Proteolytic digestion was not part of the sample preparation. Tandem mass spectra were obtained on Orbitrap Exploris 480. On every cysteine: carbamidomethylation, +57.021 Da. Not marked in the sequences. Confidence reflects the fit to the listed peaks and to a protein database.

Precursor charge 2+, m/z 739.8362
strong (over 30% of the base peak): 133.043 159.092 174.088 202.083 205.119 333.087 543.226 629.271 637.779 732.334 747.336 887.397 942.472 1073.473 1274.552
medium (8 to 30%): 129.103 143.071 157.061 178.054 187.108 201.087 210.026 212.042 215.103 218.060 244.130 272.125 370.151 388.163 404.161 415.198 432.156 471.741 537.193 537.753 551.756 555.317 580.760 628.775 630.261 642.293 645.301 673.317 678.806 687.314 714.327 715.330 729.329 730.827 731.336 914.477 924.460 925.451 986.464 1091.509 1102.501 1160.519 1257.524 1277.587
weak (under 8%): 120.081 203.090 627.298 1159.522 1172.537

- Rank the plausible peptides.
  1) NSWKESPLCGDVS - high

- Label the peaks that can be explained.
  y2 205.119, y5 537.193, y7 747.336, y10 1091.509, y11 1277.587, b2 202.083, b3 388.163, b5 645.301, b6 732.334, b7(2+) 415.198, b8 942.472, b8(2+) 471.741, b9 1102.501, b9(2+) 551.756, b10 1159.522, b11 1274.552, b11(2+) 637.779, b12(2+) 687.314, y2-18 187.108, y7-18 729.329, b3-18 370.151, b6-18 714.327, b8-18 924.460, b8-17 925.451, b11-17 1257.524, b11-18(2+) 628.775, b11-17(2+) 629.271, b12-17(2+) 678.806, a2 174.088, a8 914.477, parent-18(2+) 730.827, int. DV 215.103, int. CG 218.060, int. GDV 272.125, int. CGD 333.087, int. CGDV 432.156, int. PLCGD 543.226, int. PLCGDV 642.293, imm. C(cam) 133.043, imm. W 159.092

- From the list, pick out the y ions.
  y2, y5, y7, y10 and y11.

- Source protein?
  Mucin-6 (MUC6, Q6W4X9), residues 1029 to 1041.

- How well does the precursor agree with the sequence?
  The calculated m/z is 739.8326, so the error is +4.8 ppm.